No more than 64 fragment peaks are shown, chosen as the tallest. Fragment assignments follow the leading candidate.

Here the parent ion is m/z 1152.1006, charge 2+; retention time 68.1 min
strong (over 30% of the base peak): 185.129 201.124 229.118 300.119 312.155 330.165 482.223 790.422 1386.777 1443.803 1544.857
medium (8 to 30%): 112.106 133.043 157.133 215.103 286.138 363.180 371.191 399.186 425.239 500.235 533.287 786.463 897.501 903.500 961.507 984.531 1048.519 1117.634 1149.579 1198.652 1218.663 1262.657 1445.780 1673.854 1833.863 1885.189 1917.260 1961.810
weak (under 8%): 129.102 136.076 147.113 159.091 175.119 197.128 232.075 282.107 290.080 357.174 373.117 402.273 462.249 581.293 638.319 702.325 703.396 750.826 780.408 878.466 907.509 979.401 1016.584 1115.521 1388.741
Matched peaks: 1386.777 y(14), 1544.857 y(16), 1443.803 y(15), 790.422 y(8), 185.129 b(2), 371.191 PATT internal, 903.500 y(9), 157.133 a(2), 1117.634 y(11), 363.180 y(3), 133.043 C(cam) immonium, 533.287 y(5), 286.138 VDA internal, 703.396 y(7), 462.249 y(4), 1016.584 y(10), 175.119 y(1)
Peptide: AIVDAC(cam)ETGPATTIISGLAVGMR
Certainty: 0.90
Mods: carbamidomethylation on C6
Elemental formula: C97H167N27O33S2
Calculated monoisotopic mass: 2302.1661 Da
Precursor mass error: +8.9 ppm
Share of listed intensity explained: 42%
Backbone bonds with an ion: 13 of 22
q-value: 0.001
From protein: Putative K(+)-stimulated pyrophosphate-energized sodium pump (hppA, S6A377)
Position in protein: 397-419
Order not fixed by the main ion series: A1-I2, V3-E7, P10-T12, G17-L18, G21-M22

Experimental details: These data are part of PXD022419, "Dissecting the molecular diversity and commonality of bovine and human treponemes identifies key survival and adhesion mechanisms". Sample conditions: organism: Treponema pedis; material: cell pellet. Peptides were produced with trypsin as the protease. Acquisition was done on Q Exactive.